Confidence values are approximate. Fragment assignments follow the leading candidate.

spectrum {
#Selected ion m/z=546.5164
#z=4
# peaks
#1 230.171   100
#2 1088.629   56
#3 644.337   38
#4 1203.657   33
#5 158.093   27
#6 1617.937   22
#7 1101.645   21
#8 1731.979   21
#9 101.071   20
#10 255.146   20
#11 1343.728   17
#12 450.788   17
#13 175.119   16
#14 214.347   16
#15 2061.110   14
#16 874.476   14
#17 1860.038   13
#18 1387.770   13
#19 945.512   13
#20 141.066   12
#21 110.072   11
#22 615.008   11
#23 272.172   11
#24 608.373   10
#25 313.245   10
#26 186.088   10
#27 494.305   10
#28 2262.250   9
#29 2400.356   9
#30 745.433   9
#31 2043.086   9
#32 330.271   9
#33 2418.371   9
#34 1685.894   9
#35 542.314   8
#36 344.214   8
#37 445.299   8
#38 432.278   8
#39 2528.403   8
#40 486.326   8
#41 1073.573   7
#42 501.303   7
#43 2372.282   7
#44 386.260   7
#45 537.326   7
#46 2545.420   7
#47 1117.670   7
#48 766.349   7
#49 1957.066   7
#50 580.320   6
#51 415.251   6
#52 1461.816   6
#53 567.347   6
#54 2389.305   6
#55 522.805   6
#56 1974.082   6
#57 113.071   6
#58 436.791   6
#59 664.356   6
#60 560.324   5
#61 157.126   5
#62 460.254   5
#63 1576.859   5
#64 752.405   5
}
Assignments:
y1 +R	175.119
y6	766.349
b3 +[TMT6plex]-QLH	608.373
b4 +H	745.433
b5 +E	874.476
b6 +A	945.512
b7 +Q	1073.573
y1-17	158.093
Q immonium	101.071
H immonium	110.072
cleaved tag	230.171
Ranking:
* [TMT6plex]-QLHHEAQQSEGEQNYR (prob. 90%)
Elemental formula: C88[13C]4H140N29[15N]O32; Error: +0.5 ppm; Backbone bonds with an ion: 7 of 15; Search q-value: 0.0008; Source protein: Mismatch repair endonuclease PMS2 (PMS2, P54278); Protein's organism: Homo sapiens; Measured neutral mass: 2182.036 Da

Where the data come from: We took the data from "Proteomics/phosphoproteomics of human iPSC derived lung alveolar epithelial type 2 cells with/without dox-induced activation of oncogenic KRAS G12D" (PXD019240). organism=Homo sapiens. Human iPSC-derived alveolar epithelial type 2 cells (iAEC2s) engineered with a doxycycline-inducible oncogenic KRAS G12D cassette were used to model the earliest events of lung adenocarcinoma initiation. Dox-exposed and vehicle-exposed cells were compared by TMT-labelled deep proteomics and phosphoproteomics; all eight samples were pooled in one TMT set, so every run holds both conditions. Conditions of this sample: strain: iPSC line with NKX2-1 GFP and SFTPC tdTomato reporters; material: iPSC-derived alveolar epithelial type 2 cells; genotype: doxycycline-inducible KRAS G12D in AAVS1; extract: whole proteome; tmt mix: doxycycline vs vehicle. Digestion protease: trypsin. Instrument used: Q Exactive HF-X. Where isotope peaks gave a fragment's charge, it was converted to its singly charged m/z.